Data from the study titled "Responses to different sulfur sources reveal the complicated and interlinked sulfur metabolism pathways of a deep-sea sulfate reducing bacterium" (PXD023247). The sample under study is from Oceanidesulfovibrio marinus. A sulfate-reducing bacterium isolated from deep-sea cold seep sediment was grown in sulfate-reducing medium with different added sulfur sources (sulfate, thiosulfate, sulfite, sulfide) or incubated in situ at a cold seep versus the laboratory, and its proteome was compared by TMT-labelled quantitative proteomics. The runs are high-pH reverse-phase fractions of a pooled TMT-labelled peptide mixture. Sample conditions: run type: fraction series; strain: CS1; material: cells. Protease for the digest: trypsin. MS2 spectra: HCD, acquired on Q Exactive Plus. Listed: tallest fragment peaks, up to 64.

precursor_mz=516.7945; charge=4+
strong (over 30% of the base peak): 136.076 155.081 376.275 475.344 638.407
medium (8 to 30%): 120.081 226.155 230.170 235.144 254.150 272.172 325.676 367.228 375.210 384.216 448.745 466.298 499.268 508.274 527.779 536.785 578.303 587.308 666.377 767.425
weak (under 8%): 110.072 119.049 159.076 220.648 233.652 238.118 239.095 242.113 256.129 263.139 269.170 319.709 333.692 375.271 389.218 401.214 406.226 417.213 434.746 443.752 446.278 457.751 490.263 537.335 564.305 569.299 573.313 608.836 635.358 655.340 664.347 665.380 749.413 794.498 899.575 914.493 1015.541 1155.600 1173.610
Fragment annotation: 110.072: Imm-H; 120.081: Imm-F; 136.076: Imm-Y; 155.081: PG internal; 159.076: TG internal; 230.170: intact tag; 233.652: b2^2; 235.144: VY-28 internal; 238.118: GTP-18 internal; 254.150: PGV internal; 256.129: GTP internal; 263.139: VY internal; 269.170: b3^2; 319.709: y3^2; 333.692: b4^2; 367.228: b1; 375.210: b5-18^2; 376.275: y1; 384.216: b5^2; 417.213: PGVY internal; 446.278: y6^2; 448.745: b6-18^2; 457.751: b6^2; 466.298: b2; 475.344: y2; 499.268: b7-18^2; 508.274: b7^2; 527.779: b8-18^2; 536.785: b8^2; 537.335: b3; 578.303: b9-18^2; 587.308: b9^2; 638.407: y3; 655.340: b11-18^2; 664.347: b11^2; 666.377: b4; 749.413: b5-18; 767.425: b5; 794.498: y5; 914.493: b6; 1015.541: b7; 1155.600: b9-18; 1173.610: b9
Top hit: (+229.16)-HVAETFTGTPGVYVK(+229.16)
ID confidence: very strong
Modified residues: a TMT 6/10/11-plex tag on the N-terminus and a TMT 6/10/11-plex tag on K15 | Calculated monoisotopic mass: 2063.1457 Da | Matched intensity: 85% | Neutral mass: 2063.149 Da | Stretches of unproven order: none